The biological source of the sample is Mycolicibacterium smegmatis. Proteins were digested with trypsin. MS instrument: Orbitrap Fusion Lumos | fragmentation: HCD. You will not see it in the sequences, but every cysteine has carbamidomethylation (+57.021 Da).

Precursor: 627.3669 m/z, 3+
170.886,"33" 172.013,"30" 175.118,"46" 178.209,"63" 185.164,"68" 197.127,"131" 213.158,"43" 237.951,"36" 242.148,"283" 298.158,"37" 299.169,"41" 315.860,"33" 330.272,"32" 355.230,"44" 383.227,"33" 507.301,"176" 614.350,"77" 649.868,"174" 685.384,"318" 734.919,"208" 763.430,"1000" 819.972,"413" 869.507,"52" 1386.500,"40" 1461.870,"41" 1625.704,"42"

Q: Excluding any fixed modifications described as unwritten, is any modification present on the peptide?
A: Modifications to report: none.

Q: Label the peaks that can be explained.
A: 175.12 y1, 185.16 VI-CO internal, 213.16 VI internal, 242.15 b3, 299.17 GVAA internal, 355.23 b4, 507.30 y9++, 614.35 y11++, 649.87 y12++, 685.38 y13++, 734.92 y14++, 763.43 y15++, 819.97 y16++, 869.51 y17++

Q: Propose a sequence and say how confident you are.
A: AAVIGVAAVDAGLRAWALR
ID confidence: confident

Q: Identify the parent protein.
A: DUF5652 domain-containing protein (MSMEI_1160, I7G386), residues 14 to 32.

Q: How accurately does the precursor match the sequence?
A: The calculated m/z is 627.3670, so the error is -0.2 ppm.